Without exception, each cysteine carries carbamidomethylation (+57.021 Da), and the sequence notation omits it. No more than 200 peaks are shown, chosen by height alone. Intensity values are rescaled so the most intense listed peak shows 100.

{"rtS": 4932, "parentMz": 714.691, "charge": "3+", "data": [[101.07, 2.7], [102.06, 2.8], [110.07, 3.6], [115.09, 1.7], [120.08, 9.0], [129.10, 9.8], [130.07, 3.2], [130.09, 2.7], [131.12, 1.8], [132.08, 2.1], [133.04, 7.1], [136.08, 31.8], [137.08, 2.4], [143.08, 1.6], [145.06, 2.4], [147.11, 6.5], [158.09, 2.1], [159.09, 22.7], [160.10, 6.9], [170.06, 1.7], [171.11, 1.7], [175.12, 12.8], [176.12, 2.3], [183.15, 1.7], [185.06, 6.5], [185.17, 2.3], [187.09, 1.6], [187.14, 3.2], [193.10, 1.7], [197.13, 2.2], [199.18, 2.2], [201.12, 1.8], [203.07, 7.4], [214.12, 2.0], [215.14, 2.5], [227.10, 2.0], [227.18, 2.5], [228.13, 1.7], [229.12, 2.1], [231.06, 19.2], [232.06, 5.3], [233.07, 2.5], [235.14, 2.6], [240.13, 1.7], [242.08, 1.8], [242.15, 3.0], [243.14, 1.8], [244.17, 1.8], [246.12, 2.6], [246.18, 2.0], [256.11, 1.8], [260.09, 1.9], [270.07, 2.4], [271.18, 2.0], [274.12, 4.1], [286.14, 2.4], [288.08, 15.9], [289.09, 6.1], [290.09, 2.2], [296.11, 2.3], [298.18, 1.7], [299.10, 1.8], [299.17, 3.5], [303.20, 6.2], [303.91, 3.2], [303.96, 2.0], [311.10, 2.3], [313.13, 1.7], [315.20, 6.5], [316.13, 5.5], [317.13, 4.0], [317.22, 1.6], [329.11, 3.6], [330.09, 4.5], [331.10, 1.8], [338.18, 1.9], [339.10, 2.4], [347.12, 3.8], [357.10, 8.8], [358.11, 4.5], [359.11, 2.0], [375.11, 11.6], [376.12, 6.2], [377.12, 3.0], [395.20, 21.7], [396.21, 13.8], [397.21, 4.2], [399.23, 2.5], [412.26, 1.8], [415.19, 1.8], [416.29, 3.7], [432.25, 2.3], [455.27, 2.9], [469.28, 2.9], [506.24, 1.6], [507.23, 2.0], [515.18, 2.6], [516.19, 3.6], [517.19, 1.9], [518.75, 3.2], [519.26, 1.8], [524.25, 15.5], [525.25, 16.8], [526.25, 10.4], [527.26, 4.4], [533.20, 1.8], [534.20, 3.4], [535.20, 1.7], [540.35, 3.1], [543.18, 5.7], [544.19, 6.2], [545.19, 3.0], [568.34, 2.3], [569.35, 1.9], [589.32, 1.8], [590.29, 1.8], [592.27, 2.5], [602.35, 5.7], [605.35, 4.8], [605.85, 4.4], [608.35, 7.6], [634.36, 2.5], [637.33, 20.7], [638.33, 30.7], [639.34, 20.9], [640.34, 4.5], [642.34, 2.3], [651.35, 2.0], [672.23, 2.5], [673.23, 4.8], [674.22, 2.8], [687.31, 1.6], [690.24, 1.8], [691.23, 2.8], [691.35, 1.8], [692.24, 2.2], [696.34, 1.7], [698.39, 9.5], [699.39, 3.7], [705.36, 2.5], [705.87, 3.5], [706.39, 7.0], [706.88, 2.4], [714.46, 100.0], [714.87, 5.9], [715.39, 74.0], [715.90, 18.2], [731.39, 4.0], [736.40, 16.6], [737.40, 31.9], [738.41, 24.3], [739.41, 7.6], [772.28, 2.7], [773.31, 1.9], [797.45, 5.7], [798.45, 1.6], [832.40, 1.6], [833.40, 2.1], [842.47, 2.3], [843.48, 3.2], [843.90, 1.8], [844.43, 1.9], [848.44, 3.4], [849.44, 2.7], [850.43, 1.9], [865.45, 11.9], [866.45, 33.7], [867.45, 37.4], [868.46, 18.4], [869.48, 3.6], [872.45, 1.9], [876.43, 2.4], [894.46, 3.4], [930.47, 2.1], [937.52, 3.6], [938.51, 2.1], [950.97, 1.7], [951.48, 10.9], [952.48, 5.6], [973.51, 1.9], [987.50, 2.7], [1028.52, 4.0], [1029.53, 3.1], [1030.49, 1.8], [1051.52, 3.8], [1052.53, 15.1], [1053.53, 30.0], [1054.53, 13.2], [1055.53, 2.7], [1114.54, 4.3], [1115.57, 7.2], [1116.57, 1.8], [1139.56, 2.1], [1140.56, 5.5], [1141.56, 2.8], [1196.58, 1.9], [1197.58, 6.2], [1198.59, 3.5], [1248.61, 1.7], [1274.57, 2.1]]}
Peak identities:
y(1) +K: 147.11
y(2) +V: 246.18
y(3) +A: 317.22
y(4) +D: 432.25
y(6) +GI: 602.35
y(7) +E: 731.39
y(8) +Y: 894.46
y(9) +G: 951.48
y(10) +Y: 1114.54
y(11) +C: 1274.57
y(15)++: 843.90
b(6): 698.39
b(7) +V: 797.45
b(7)++: 399.23
b(9) +AC: 1028.52
b(11) +YG: 1248.61
y(1)-H2O: 129.10
y(1)-NH3: 130.09
E immonium: 102.06
C(cam) immonium: 133.04
Y immonium: 136.08
Y immonium 13C: 137.08
b(6) 13C: 699.39
b(7) 13C: 798.45
y(9) 13C: 952.48
b(9) 13C: 1029.53
Match: IRADIEVACYGYEGIDAVK (highly likely, 90%)
Mods: only the fixed ones | Molecular formula: C94H148N24O31S | Intensity explained: 11% | Bonds covered: 13 of 18 | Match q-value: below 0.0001 | Observed mass: 2141.051 Da | Stretches of unproven order: I1-D4, I5-E6, G14-I15
Likely also present: DDGSWEVIEGYR (2+), giving y(1) 175.12, b(2) 231.06, b(3) 288.08, y(2) 338.18, b(4) 375.11, y(3) 395.20, y(4) 524.25, y(5) 637.33, y(6) 736.40, y(7) 865.45, y(8) 1051.52

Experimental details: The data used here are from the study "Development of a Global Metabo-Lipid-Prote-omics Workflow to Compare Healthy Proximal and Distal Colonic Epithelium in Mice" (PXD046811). The sample was prepared from Mus musculus. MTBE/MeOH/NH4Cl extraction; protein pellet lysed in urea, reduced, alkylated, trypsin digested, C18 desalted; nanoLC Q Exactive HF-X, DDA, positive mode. Experimental condition: genotype: wild type; health: healthy. Protein digestion was performed with trypsin. Mass spectrometer Q Exactive HF-X, fragmentation HCD.